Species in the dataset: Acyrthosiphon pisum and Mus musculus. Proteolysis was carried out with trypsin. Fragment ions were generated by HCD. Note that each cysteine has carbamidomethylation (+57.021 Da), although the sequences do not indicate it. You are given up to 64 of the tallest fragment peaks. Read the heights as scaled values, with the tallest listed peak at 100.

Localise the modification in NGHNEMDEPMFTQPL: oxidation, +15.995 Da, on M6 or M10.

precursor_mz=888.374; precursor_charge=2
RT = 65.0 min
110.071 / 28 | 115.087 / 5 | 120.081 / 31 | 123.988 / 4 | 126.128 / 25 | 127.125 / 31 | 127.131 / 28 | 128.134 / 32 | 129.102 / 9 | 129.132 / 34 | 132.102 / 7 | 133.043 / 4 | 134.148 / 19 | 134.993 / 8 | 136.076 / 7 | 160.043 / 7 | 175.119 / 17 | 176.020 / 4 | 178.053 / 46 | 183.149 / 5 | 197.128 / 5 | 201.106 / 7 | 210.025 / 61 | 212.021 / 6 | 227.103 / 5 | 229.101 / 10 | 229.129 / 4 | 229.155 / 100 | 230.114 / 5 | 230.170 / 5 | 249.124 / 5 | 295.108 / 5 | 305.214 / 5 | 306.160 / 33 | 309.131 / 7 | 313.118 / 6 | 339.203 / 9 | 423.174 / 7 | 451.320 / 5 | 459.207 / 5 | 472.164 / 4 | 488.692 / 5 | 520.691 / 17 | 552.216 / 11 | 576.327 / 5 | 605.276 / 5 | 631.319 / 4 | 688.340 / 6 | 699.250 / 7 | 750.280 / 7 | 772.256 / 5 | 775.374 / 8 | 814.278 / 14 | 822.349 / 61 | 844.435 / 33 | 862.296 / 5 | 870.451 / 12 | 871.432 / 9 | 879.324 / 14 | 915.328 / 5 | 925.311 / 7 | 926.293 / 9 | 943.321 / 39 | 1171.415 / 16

With the modification at M6, the peptide reads NGHNEM[+15.9949]DEPMFTQPL. b(9)^2 at 520.691, b(7) at 814.278 and b(8) at 943.321 can be matched with the modification on M6, but not with it on M10.

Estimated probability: 99%
Peak assignments: immonium H at 110.071, immonium F at 120.081, y(1) at 132.102, y(2) at 229.155, b(3) at 309.131, y(3)-H2O at 339.203, b(4) at 423.174, b(8)^2 at 472.164, b(9)^2 at 520.691, b(5) at 552.216, internal PMFTQ at 605.276, b(6) at 699.250, b(7)-CH4SO at 750.280, b(7) at 814.278, y(14)-H2O^2 at 822.349, b(8)-CH4SO at 879.324, a(8) at 915.328, b(8)-H2O at 925.311, b(8)-NH3 at 926.293, b(8) at 943.321, b(10) at 1171.415